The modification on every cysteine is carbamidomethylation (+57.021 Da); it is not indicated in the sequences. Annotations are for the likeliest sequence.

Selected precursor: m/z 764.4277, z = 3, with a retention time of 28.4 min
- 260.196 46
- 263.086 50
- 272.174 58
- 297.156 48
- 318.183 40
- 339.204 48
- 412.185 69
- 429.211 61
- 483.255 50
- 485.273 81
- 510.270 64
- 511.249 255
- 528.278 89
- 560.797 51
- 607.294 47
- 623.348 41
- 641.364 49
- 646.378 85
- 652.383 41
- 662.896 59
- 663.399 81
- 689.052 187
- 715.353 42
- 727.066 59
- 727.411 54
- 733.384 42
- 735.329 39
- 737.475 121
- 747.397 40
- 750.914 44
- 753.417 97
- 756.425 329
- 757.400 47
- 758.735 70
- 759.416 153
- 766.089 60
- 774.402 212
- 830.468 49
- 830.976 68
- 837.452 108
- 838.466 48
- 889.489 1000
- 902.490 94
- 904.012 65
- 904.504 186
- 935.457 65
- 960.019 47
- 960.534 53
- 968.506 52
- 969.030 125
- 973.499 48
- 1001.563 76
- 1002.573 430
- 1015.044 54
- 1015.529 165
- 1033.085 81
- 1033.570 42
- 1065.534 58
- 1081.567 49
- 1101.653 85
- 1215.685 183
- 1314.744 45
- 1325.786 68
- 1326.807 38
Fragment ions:
774.40,y8
902.49,y9
485.27,b4
663.40,y13^2 iso1
1001.56,y10
830.98,y16^2 iso1
904.01,y17^2
662.90,y13^2
727.41,y14-H2O^2
968.51,y18^2
830.47,y16^2
339.20,b3-NH3
960.02,y18-NH3^2
750.91,b13-NH3^2
733.38,b6
Proposed peptide: LNKEFTSFPLIVKPVAEGSSK
Certainty: 90%
Modified residues: none
Chemical formula: C106H171N25O31
Theoretical neutral mass: 2290.2573 Da
Precursor mass error: +1.7 ppm
Explained intensity: 17%
Bond coverage: 8 of 20
Protein's organism: Myxococcus xanthus
Neutral mass: 2290.261 Da
Order not shown by the fragments: L1-K3, S7-F8, P9-I11, P14-K21

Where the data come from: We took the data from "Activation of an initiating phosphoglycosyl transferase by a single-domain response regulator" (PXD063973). Organism: Myxococcus xanthus DK 1622. Sample conditions: strain: DK1622 background; material: cells. Cleavage enzyme: trypsin. Peptides were fragmented with HCD and the spectra were recorded on Orbitrap Exploris 480.